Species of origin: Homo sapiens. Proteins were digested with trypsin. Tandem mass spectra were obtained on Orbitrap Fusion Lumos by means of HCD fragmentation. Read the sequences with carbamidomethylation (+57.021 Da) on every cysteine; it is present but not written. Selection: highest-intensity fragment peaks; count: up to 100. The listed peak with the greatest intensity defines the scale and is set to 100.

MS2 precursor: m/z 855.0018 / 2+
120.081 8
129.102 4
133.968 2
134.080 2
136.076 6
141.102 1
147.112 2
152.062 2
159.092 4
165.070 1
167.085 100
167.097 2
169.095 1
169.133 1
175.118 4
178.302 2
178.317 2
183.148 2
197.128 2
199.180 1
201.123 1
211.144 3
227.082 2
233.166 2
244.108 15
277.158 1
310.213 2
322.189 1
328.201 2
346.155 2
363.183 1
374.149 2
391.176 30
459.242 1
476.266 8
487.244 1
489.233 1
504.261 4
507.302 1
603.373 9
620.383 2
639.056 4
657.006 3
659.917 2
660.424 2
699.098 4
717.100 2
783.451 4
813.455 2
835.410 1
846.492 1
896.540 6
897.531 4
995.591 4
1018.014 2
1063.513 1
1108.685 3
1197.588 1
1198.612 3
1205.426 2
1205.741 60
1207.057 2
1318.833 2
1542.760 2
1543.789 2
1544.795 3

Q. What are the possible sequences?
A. WGFIPLVIYLGFKR
Confidence: firm, 99%

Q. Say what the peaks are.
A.
m/z 120.081: imm F
m/z 136.076: imm Y
m/z 159.092: imm W
m/z 175.118: y1
m/z 183.148: IP-28 internal
m/z 211.144: IP internal
m/z 244.108: b2
m/z 310.213: PLV internal
m/z 363.183: a3
m/z 391.176: b3
m/z 476.266: a4
m/z 504.261: b4
m/z 507.302: y4
m/z 603.373: y10^2
m/z 620.383: y5
m/z 659.917: y11^2
m/z 660.424: y11^2 M+1
m/z 783.451: y6
m/z 813.455: b7
m/z 846.492: p-17^2
m/z 896.540: y7
m/z 995.591: y8
m/z 1108.685: y9
m/z 1205.741: y10
m/z 1318.833: y11